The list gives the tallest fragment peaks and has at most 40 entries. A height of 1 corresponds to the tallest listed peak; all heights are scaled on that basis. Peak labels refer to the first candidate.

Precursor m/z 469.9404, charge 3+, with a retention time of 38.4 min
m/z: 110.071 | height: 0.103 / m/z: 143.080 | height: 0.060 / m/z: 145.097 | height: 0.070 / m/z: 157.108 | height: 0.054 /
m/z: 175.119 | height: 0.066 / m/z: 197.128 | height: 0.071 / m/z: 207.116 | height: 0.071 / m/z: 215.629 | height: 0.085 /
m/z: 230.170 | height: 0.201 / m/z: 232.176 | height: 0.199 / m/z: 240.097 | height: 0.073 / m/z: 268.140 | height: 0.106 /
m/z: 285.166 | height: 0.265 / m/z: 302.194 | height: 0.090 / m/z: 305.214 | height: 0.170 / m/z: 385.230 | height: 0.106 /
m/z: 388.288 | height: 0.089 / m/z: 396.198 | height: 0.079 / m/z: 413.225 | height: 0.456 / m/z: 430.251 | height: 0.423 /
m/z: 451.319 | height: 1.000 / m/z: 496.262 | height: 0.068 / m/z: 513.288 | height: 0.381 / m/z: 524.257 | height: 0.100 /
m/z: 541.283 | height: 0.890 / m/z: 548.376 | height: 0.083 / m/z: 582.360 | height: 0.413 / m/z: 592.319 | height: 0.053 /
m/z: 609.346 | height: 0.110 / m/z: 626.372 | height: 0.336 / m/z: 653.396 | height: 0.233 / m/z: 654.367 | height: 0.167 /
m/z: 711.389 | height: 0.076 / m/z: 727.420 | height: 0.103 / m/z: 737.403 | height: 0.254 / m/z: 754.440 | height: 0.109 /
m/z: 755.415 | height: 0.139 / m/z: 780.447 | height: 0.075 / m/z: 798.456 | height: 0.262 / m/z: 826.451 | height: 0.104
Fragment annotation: {"y1 +K(+304.21)": 451.319, "y2 +M": 582.360, "y3 +A": 653.396, "y4 +T": 754.440, "b2 +RQ": 285.166, "b3 +Q": 413.225, "b3++": 207.116, "b4 +Q": 541.283, "b5 +L": 654.367, "b6 +T": 755.415, "b7 +A": 826.451, "b2-NH3": 268.140, "b3-NH3": 396.198, "b4-NH3": 524.257, "b6-H2O": 737.403, "a3": 385.230, "a4": 513.288, "a5": 626.372, "a6": 727.420, "a7": 798.456, "whole tag": 305.214}
Suggested sequence: RQQQLTAMK(+304.21)
Confidence: 99%
Modified residues: a TMTpro tag on K9 | Backbone bonds with an ion: 7 of 8 | Measured neutral mass: 1406.799 Da

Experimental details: The sample derives from Mus musculus. Sample details: material: chondrocytes; extract: total protein (unenriched); fraction: 11. Peptides were produced with trypsin as the protease. The mass spectrometer used for acquisition was Orbitrap Fusion Lumos.